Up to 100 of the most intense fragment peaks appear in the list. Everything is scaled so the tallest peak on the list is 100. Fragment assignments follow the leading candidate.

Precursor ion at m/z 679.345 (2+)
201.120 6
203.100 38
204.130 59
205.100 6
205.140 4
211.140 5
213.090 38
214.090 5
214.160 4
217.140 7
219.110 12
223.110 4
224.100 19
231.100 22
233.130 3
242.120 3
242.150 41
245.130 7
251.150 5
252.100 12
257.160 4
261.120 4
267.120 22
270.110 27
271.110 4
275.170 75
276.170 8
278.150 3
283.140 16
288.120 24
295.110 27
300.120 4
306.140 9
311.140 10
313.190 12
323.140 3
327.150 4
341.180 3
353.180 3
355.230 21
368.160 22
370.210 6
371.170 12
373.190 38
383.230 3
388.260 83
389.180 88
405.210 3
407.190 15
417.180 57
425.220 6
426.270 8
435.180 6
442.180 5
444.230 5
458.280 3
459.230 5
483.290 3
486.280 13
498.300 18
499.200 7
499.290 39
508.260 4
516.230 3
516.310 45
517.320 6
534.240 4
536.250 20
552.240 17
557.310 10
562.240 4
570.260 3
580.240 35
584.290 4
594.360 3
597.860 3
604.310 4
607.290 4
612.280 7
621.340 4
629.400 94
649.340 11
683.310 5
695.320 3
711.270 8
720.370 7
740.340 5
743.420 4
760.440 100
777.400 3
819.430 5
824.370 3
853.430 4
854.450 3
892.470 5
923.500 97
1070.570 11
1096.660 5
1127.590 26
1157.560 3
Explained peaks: 203.100 = a2, 213.090 = b2-18, 231.100 = b2, 242.150 = int LQ, 245.130 = int ML, 257.160 = y3-18, 270.110 = b3-18, 275.170 = y3, 288.120 = b3, 295.110 = int YM, 311.140 = int FY, 368.160 = int GFY, 370.210 = int QLAG, 373.190 = int MLQ, 388.260 = y4, 407.190 = a4, 417.180 = b4-18, 426.270 = int LQLA, 435.180 = b4, 442.180 = int FYM, 499.200 = int GFYM, 499.290 = y5-17, 516.310 = y5, 536.250 = int YMLQ, 580.240 = b5-18, 629.400 = y6, 711.270 = b6-18, 743.420 = y7-17, 760.440 = y7, 824.370 = b7-18, 923.500 = y8, 1070.570 = y9, 1127.590 = y10
Best match: ETGFYMLQLAGK
Assignment confidence: confident
Modifications: none | Molecular formula: C62H96N14O18S | Monoisotopic mass: 1356.6748 Da | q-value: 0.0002 | Protein match: Epiplakin 1 (Eppk1, A0A8I6AHY5) | Order not fixed by the main ion series: E1-T2, A10-K12

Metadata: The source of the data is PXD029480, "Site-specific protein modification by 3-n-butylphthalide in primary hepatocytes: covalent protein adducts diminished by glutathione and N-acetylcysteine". organism=Rattus norvegicus. Proteins were cut into peptides with trypsin. Instrument of acquisition: Q Exactive HF-X.